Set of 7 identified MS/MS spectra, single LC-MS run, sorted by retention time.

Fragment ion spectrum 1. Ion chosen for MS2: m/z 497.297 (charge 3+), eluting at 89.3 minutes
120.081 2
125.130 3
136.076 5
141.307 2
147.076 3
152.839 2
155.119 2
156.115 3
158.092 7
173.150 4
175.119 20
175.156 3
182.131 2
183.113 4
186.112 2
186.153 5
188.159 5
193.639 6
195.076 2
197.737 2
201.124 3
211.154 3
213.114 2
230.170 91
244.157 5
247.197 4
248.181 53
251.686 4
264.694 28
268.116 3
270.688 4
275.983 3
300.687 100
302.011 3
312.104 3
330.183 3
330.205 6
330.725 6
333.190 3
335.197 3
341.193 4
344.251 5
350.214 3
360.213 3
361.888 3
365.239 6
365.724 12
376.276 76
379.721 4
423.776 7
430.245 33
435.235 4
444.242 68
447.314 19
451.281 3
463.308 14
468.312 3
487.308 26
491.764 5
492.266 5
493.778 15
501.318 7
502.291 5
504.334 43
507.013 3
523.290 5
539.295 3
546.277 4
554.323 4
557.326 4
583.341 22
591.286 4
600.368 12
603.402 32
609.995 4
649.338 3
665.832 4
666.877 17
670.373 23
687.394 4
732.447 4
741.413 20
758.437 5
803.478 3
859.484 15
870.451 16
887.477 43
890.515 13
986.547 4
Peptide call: [+229.1629]-RVDSAEVQK[+229.1629] (99%)
Mods: a TMT 6/10/11-plex tag on the N-terminus and a TMT 6/10/11-plex tag on K9
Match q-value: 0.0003
Protein match: Ubiquitin-protein ligase E3B (UBE3B, Q7Z3V4)
Species: Homo sapiens
Peak labels: 193.639 = b1++ | 230.170 = whole tag | 244.157 = y2-NH3++ | 300.687 = b3++ | 335.197 = b4-H2O++ | 376.276 = y1 | 379.721 = b5++ | 435.235 = b6-H2O++ | 444.242 = b6++ | 468.312 = b2-NH3 | 487.308 = y2-NH3 | 493.778 = b7++ | 504.334 = y2 | 583.341 = b3-NH3 | 600.368 = b3 | 603.402 = y3 | 670.373 = b4-NH3 | 687.394 = b4 | 732.447 = y4 | 741.413 = b5-NH3 | 758.437 = b5 | 803.478 = y5 | 859.484 = a6 | 870.451 = b6-NH3 | 887.477 = b6 | 890.515 = y6 | 986.547 = b7

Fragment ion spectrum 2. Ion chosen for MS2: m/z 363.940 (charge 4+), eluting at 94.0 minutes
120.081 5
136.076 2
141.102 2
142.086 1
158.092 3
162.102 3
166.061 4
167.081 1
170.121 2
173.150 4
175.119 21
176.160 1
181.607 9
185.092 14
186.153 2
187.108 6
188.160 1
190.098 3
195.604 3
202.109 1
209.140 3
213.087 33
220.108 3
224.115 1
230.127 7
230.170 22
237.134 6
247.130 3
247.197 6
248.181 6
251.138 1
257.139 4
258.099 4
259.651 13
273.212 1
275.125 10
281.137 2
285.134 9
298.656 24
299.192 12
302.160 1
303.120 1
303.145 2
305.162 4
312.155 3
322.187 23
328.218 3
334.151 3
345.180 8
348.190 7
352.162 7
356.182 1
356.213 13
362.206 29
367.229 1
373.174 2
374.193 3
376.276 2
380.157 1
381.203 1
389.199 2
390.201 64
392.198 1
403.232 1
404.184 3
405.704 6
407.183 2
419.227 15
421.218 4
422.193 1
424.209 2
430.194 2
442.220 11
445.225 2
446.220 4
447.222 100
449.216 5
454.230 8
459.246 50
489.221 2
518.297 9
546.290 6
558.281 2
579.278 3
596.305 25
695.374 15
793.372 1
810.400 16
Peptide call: [+229.1629]-C[+57.0215]GVPDVHHFR (99%)
Mods: a TMT 6/10/11-plex tag on the N-terminus and carbamidomethylation on C1
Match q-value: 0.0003
Protein match: Macrophage metalloelastase (MMP12, P39900)
Species: Homo sapiens
Peak labels: 120.081 = immonium F | 158.092 = y1-NH3 | 175.119 = y1 | 185.092 = int. PD-CO | 209.140 = int. VH-CO | 213.087 = int. PD | 230.127 = y3++ | 230.170 = whole tag | 237.134 = int. VH | 247.130 = int. HH-CO | 257.139 = int. HF-CO | 275.125 = int. HH | 285.134 = int. HF | 298.656 = y4++ | 305.162 = y2-NH3 | 312.155 = int. VPD | 322.187 = y2 | 348.190 = y5++ | 352.162 = int. DVH | 362.206 = a1 | 374.193 = int. VHH | 390.201 = b1 | 405.704 = y6++ | 419.227 = a2 | 422.193 = int. HHF | 442.220 = y3-NH3 | 445.225 = y7-H2O++ | 447.222 = b2 | 449.216 = int. PDVH | 454.230 = y7++ | 459.246 = y3 | 489.221 = int. DVHH | 518.297 = a3 | 546.290 = b3 | 579.278 = y4-NH3 | 596.305 = y4 | 695.374 = y5 | 793.372 = y6-NH3 | 810.400 = y6

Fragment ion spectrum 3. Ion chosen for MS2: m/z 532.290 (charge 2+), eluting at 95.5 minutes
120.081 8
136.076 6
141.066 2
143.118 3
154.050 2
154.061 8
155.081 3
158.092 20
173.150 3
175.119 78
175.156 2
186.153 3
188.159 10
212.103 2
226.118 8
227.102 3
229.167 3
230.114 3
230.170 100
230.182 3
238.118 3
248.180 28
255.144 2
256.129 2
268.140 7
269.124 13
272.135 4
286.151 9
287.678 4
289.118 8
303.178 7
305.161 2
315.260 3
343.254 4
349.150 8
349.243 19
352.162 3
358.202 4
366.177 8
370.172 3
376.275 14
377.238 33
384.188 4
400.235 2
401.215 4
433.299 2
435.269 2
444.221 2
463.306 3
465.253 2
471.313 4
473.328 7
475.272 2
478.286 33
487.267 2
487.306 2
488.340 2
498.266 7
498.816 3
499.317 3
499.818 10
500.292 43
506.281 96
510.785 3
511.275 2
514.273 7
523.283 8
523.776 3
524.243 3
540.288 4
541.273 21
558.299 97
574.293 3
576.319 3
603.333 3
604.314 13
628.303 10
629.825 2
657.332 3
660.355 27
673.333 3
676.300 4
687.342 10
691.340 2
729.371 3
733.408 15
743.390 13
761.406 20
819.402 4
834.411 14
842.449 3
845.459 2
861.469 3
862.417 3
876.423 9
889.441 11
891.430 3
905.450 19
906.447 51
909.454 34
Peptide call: [+229.1629]-FEPGTQR (98%)
Mods: a TMT 6/10/11-plex tag on the N-terminus
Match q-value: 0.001
Peak labels: 120.081 = immonium F | 155.081 = int. PG | 158.092 = y1-NH3 | 175.119 = y1 | 212.103 = int. TQ-H2O | 227.102 = int. EP | 230.114 = int. TQ | 230.170 = whole tag | 238.118 = int. PGT-H2O | 256.129 = int. PGT | 286.151 = y2-NH3 | 303.178 = y2 | 349.243 = a1 | 377.238 = b1 | 384.188 = int. PGTQ | 444.221 = y4-NH3 | 478.286 = a2 | 506.281 = b2 | 523.283 = parent-H2O++ | 523.776 = parent-NH3++ | 540.288 = y5-H2O | 541.273 = y5-NH3 | 558.299 = y5 | 603.333 = b3 | 660.355 = b4 | 687.342 = y6 | 733.408 = a5 | 743.390 = b5-H2O | 761.406 = b5

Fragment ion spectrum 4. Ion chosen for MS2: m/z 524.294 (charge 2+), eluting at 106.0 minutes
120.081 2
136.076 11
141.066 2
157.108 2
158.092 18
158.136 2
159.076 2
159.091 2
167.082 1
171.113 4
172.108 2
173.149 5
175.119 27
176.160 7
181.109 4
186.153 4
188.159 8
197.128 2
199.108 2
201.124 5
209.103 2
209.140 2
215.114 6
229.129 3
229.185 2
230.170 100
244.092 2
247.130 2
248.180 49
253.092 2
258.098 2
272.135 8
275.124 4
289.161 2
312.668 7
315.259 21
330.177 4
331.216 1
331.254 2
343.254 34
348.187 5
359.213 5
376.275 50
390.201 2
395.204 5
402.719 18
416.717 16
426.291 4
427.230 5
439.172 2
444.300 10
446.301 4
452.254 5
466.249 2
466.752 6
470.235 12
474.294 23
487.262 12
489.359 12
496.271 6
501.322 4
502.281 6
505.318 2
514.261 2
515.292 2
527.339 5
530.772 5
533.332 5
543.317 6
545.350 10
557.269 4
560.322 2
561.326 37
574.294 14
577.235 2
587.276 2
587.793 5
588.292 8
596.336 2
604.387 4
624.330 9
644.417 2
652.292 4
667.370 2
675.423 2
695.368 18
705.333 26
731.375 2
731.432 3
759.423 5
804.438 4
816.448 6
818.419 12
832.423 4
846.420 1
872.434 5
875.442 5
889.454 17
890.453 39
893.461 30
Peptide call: [+229.1629]-LMSPTGGR (99%)
Mods: a TMT 6/10/11-plex tag on the N-terminus
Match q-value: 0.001
Peak labels: 157.108 = y1-H2O | 158.092 = y1-NH3 | 175.119 = y1 | 215.114 = y2-NH3 | 230.170 = whole tag | 272.135 = y3-NH3 | 289.161 = y3 | 315.259 = a1 | 343.254 = b1 | 446.301 = a2 | 470.235 = y5-NH3 | 474.294 = b2 | 487.262 = y5 | 515.292 = parent-H2O++ | 533.332 = a3 | 543.317 = b3-H2O | 557.269 = y6-NH3 | 561.326 = b3 | 574.294 = y6 | 705.333 = y7 | 731.432 = a5 | 759.423 = b5 | 816.448 = b6

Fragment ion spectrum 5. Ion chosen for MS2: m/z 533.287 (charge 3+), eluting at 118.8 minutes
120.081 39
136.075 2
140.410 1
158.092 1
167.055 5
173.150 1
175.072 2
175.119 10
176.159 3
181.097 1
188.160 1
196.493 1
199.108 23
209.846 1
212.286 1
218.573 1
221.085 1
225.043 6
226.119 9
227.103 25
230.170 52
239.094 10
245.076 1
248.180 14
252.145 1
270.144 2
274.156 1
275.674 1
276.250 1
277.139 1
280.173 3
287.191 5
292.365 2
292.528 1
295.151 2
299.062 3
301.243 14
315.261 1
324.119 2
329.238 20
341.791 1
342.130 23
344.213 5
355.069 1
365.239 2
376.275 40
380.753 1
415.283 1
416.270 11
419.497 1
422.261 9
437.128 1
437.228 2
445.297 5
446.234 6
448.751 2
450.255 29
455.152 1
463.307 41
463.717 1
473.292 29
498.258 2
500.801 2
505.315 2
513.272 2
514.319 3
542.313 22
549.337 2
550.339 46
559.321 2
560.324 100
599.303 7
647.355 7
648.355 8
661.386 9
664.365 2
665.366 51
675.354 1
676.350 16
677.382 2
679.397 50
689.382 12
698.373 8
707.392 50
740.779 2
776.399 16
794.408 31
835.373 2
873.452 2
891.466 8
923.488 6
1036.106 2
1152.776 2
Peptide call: [+229.1629]-VSGSFPEDSSK[+229.1629] (99%)
Mods: a TMT 6/10/11-plex tag on the N-terminus and a TMT 6/10/11-plex tag on K11
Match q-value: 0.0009
Protein match: Syntaxin-7 (STX7, O15400)
Species: Homo sapiens
Peak labels: 120.081 = immonium F | 175.072 = int. SS | 199.108 = int. PE-CO | 227.103 = int. PE | 230.170 = whole tag | 245.076 = int. ED | 275.674 = y3++ | 301.243 = a1 | 324.119 = int. PED-H2O | 329.238 = b1 | 342.130 = int. PED | 376.275 = y1 | 416.270 = b2 | 437.228 = y6-H2O++ | 445.297 = a3 | 446.234 = y6++ | 463.307 = y2 | 473.292 = b3 | 542.313 = b4-H2O | 550.339 = y3 | 560.324 = b4 | 647.355 = y4-H2O | 665.366 = y4 | 679.397 = a5 | 689.382 = b5-H2O | 707.392 = b5 | 776.399 = y5-H2O | 794.408 = y5 | 873.452 = y6-H2O | 891.466 = y6

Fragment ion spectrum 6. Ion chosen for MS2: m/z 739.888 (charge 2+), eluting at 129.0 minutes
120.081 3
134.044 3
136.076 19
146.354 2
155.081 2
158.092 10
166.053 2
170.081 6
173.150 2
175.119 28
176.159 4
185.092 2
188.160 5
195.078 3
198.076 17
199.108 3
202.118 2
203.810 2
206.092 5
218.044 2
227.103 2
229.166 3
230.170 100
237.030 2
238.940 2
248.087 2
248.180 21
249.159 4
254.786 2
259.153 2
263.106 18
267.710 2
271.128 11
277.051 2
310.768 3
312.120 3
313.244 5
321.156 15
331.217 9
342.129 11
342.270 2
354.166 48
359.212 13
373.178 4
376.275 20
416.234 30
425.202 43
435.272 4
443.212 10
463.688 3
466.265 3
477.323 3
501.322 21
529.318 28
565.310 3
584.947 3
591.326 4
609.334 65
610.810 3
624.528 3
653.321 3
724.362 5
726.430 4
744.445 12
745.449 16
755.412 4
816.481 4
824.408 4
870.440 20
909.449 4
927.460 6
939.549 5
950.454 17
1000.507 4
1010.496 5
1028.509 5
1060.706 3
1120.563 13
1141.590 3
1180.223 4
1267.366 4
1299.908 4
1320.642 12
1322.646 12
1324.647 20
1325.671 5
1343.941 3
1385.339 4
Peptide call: [+229.1629]-EGLPEDGTLYR (99%)
Mods: a TMT 6/10/11-plex tag on the N-terminus
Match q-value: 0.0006
Protein match: General transcription factor 3C polypeptide 2 (GTF3C2, Q8WUA4)
Species: Homo sapiens
Peak labels: 136.076 = immonium Y | 158.092 = y1-NH3 | 175.119 = y1 | 199.108 = int. PE-CO | 227.103 = int. PE | 230.170 = whole tag | 321.156 = y2-NH3 | 331.217 = a1 | 342.129 = int. PED | 359.212 = b1 | 416.234 = b2 | 501.322 = a3 | 529.318 = b3 | 591.326 = y5-H2O | 609.334 = y5 | 724.362 = y6 | 755.412 = b5 | 870.440 = b6 | 909.449 = b7-H2O | 927.460 = b7 | 950.454 = y8 | 1010.496 = b8-H2O | 1028.509 = b8 | 1120.563 = y10 | 1141.590 = b9

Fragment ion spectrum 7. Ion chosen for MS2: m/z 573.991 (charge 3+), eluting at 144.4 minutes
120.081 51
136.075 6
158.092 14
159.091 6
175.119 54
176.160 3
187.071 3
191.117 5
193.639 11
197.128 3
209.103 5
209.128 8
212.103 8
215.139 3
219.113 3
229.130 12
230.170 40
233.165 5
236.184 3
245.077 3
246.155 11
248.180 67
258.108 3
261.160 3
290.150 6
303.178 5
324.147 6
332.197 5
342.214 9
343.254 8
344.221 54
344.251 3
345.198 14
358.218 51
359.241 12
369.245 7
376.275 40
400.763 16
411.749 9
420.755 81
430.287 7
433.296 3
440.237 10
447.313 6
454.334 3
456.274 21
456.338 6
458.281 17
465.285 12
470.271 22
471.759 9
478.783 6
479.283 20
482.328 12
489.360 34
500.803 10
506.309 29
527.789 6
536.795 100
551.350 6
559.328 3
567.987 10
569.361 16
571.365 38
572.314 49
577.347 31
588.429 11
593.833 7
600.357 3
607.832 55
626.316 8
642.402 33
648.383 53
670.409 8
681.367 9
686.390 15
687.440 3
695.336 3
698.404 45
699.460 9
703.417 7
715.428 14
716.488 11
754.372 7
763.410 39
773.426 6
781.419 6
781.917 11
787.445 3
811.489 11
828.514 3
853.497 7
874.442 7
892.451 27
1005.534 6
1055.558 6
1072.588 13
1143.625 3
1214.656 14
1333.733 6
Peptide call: [+229.1629]-RISEIEDAAFLAR (99%)
Mods: a TMT 6/10/11-plex tag on the N-terminus
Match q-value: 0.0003
Protein match: Erlin-1 (ERLIN1, O75477)
Species: Homo sapiens
Peak labels: 120.081 = immonium F | 158.092 = y1-NH3 | 175.119 = y1 | 187.071 = int. DA | 191.117 = int. AF-CO | 193.639 = b1++ | 219.113 = int. AF | 229.130 = y2-NH3 | 230.170 = whole tag | 233.165 = int. FL-CO | 245.077 = int. ED | 246.155 = y2 | 258.108 = int. DAA | 261.160 = int. FL | 290.150 = int. AAF | 332.197 = int. AFL | 342.214 = y3-NH3 | 358.218 = b4++ | 359.241 = y3 | 479.283 = b6++ | 482.328 = b2-NH3 | 506.309 = y4 | 527.789 = b7-H2O++ | 536.795 = b7++ | 567.987 = parent-H2O+++ | 569.361 = b3-NH3 | 572.314 = b8++ | 577.347 = y5 | 607.832 = b9++ | 648.383 = y6 | 681.367 = b10++ | 698.404 = b4-NH3 | 715.428 = b4 | 763.410 = y7 | 773.426 = b12++ | 811.489 = b5-NH3 | 828.514 = b5 | 874.442 = y8-H2O | 892.451 = y8 | 1005.534 = y9 | 1055.558 = b7-NH3 | 1072.588 = b7 | 1143.625 = b8 | 1214.656 = b9

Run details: Organism(s): Homo sapiens. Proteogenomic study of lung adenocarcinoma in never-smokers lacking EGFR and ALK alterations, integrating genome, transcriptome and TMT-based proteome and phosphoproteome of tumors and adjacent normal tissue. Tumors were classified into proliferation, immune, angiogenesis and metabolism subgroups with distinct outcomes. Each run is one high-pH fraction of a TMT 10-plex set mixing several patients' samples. Sample conditions: material: lung tissue; clinical group: never-smoker lung adenocarcinoma without EGFR or ALK alteration; extract: tryptic peptides, high-pH reversed-phase fraction, global proteome; fraction: 11. Enzyme: trypsin. Fragment spectra were generated by HCD and measured on Q Exactive.